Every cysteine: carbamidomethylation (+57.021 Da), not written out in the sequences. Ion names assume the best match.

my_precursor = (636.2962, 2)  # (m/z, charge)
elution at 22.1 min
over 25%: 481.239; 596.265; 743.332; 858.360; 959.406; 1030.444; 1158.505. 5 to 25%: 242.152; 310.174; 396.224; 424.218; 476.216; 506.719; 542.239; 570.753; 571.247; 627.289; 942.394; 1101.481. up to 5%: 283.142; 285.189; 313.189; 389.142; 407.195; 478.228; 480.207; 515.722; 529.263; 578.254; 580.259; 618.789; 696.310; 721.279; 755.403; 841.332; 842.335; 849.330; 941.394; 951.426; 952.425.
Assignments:
y2: 310.17
y3: 424.22
y4: 481.24
y5: 596.27
y6: 743.33
y7: 858.36
y8: 959.41
y8(2+): 480.21
y9: 1030.44
y9(2+): 515.72
y10: 1101.48
y11: 1158.51
b3: 242.15
b4: 313.19
b6: 529.26
y3-NH3: 407.20
y5-H2O: 578.25
y7-NH3: 841.33
y8-H2O: 941.39
y9-H2O(2+): 506.72
y10-H2O(2+): 542.24
y11-H2O(2+): 570.75
y11-NH3(2+): 571.25
b5-H2O: 396.22
a4: 285.19
prec-H2O(2+): 627.29
Best hit: IGAATDFDGNYK
Estimated confidence: secure, 99%
Could also be: none found
Modified residues: none
Molecular formula: C56H82N14O20
Monoisotopic mass: 1270.5830 Da
Error: -4.0 ppm
Cleavages seen: 10 of 11
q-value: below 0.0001
Order taken from the database: Y11-K12

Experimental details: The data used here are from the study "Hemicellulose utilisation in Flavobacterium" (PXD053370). The biological source of the sample is Flavobacterium sp. F52. The digest was prepared with trypsin. The measurements were made on Orbitrap Fusion.